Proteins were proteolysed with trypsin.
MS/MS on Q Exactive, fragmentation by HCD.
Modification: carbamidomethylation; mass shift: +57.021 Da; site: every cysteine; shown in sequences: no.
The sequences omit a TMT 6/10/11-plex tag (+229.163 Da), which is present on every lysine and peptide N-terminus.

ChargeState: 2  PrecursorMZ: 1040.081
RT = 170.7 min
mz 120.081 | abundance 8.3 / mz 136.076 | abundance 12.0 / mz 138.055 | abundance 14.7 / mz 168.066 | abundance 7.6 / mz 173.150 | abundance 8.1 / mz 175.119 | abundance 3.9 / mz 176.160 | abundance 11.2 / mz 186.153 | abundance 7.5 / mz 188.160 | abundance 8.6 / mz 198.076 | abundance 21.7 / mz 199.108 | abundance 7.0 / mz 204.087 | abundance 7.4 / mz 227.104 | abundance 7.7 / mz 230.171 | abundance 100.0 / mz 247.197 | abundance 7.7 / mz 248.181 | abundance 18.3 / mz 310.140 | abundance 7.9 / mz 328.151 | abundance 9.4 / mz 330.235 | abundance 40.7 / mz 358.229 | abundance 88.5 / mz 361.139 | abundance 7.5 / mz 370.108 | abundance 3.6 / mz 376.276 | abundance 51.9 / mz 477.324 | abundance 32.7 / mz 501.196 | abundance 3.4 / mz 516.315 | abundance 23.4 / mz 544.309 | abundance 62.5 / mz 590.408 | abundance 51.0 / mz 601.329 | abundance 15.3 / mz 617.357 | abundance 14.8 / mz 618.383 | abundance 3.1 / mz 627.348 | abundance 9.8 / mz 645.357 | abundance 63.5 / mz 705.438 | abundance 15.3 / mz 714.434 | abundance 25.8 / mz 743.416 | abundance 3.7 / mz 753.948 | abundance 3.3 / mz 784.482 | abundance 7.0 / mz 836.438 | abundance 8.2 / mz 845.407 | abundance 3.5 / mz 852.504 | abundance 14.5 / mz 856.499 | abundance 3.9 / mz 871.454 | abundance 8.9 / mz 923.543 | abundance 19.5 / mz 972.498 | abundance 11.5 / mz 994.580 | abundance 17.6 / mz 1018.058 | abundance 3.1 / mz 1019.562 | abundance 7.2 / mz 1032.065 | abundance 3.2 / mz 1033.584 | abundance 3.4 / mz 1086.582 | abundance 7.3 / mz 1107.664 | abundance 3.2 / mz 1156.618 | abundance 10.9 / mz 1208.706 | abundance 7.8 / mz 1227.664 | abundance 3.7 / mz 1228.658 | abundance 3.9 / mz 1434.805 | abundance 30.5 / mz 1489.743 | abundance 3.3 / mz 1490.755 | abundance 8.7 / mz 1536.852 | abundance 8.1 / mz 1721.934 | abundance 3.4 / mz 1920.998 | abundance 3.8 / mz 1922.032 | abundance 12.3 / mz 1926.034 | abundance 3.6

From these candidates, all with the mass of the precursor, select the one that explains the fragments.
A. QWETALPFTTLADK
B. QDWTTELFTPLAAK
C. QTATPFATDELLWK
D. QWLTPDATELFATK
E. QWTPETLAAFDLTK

Choose E, QWTPETLAAFDLTK.

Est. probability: 99%
Fragment annotation:
ion	m/z
cleaved tag	230.17
b1	358.23
b3	645.36
b2	544.31
y1	376.28
y3	590.41
a1	330.24
y2	477.32
y11	1434.81
a2	516.32
y6	923.54
y7	994.58
y4	705.44
a3	617.36
y5	852.50
b6	972.50
b8	1156.62
b3-H2O	627.35
int(TPE)	328.15
b5	871.45
imm(F)	120.08
int(TPE-H2O)	310.14
y9	1208.71
int(PE)	227.10
int(TP)	199.11
b9 13C	1228.66
b9	1227.66
y13	1721.93
b11	1489.74
y8	1107.66